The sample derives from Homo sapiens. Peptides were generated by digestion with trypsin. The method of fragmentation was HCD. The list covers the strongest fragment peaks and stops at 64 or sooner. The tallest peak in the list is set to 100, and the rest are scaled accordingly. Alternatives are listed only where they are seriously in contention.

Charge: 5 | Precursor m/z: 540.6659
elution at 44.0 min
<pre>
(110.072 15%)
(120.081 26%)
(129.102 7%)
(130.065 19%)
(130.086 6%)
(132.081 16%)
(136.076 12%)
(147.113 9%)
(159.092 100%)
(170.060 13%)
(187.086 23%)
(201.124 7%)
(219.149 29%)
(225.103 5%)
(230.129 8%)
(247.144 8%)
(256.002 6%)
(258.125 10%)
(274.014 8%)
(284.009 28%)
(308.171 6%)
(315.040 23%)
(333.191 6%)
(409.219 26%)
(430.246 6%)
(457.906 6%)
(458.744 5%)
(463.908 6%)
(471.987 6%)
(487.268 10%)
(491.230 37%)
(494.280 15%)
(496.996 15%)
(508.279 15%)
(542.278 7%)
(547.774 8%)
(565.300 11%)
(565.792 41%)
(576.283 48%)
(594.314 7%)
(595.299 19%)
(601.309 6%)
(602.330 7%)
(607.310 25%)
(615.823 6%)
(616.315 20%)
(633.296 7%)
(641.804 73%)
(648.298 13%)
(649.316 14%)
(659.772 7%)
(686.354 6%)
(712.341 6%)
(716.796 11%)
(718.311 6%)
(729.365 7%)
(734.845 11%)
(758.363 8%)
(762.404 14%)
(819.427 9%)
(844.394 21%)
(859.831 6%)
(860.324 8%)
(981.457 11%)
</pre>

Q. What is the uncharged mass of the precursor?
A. Applying (m/z − 1.00728) × 5 yields 2698.293 Da.

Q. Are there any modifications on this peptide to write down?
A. Yes, it carries deamidation on N10.

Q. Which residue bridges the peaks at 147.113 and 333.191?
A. The peaks are 186.078 apart, matching tryptophan (W) with residue mass 186.079.

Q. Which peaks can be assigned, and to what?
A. 147.113: y1; 333.191: y2; 430.246: y3; 487.268: y4; 601.309: y5; 729.365: y6; 844.394: y7; 981.457: y8; 491.230: y8 2+; 547.774: y9 2+; 576.283: y10 2+; 641.804: y11 2+; 734.845: y12 2+; 247.144: b2; 649.316: b5; 762.404: b6; 819.427: b7; 458.744: b8 2+; 508.279: b9 2+; 565.792: b10 2+; 616.315: b11 2+; 129.102: y1-H2O; 130.086: y1-NH3; 712.341: y6-NH3; 633.296: y11-NH3 2+; 607.310: b11-H2O 2+; 219.149: a2; 308.171: internal HIG; 110.072: Imm-H; 120.081: Imm-F; 159.092: Imm-W

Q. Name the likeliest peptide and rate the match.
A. FVQHHIGPVN(deam)TWMGLHDQNGPWK
Estimated probability: 0.85
Next best: FVQHHIGPVNTWMGLHDQNGPWK picked at isotope +1 (0.15)
A deamidated peptide is hard to tell from a heavier isotope of the unmodified one.

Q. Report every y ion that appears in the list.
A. y1, y2, y3, y4, y5, y6, y7, y8, y9, y10, y11 and y12.

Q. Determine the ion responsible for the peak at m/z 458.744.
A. The signal at m/z 458.744 is annotated b8 2+: the first 8 residues (FVQHHIGP), charge 2+.

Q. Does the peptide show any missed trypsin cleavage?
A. Count: 0.

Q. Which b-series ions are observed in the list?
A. b2, b5, b6, b7, b8, b9, b10 and b11.